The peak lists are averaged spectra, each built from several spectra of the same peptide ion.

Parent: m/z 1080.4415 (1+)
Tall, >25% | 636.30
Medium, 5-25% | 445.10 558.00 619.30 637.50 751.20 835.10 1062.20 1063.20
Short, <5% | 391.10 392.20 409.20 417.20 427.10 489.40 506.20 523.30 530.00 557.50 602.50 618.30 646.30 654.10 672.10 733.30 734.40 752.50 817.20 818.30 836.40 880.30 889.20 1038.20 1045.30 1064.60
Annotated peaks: y5 at 636.30; y6 at 751.20; b4 at 445.10; b7 at 835.10; b4-H2O at 427.10; b6-H2O at 654.10; precursor-H2O at 1062.20
ID: C(+39.99)GEDLNYAR
Est. probability: 99%
Also possible: none
PTMs: cyclised carbamidomethylation on C1 | Theoretical neutral mass: 1079.4342 Da | Matched intensity: 68% | Protein's organism: Escherichia coli | Stretches of unproven order: C1-E3, L5-Y7, A8-R9

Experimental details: The sample comes from Escherichia coli. Tandem mass spectra were obtained by CID. Low-resolution MS/MS; allow 0.5 m/z on fragment masses.